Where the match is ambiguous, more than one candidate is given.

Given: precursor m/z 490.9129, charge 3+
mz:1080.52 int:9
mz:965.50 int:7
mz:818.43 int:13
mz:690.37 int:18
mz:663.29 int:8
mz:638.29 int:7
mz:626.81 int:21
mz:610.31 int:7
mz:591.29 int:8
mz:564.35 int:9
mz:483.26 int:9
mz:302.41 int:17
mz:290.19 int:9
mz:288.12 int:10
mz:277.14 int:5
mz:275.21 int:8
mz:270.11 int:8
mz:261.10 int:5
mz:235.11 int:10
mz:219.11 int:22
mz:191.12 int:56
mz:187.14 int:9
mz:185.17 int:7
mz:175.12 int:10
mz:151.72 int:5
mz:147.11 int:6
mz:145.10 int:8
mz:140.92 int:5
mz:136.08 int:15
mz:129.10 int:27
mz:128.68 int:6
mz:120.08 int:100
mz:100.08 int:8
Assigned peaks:
147.11,y1
275.21,y2
690.37,y7
818.43,y8
965.50,y9
483.26,y9++
1080.52,y10
591.29,y11++
626.81,y12++
219.11,b2
129.10,y1-H2O
191.12,a2
270.11,int. ATD-H2O
288.12,int. ATD
120.08,imm. F
Candidate: AFATDFQDSAAAKK 0.99
PTMs: none
Precursor mass error: +1.2 ppm
Bonds covered: 8 of 13
Source protein: Alpha-1-antichymotrypsin (SERPINA3, P01011)
Protein positions: 165-178
Organism: Homo sapiens
Measured neutral mass: 1469.717 Da
Specificity: one end was not made by the enzyme

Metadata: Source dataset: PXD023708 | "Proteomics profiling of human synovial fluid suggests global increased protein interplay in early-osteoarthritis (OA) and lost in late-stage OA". The biological source of the sample is Homo sapiens. Digested with trypsin. Fragmentation was carried out by HCD, with Q Exactive HF-X as the instrument.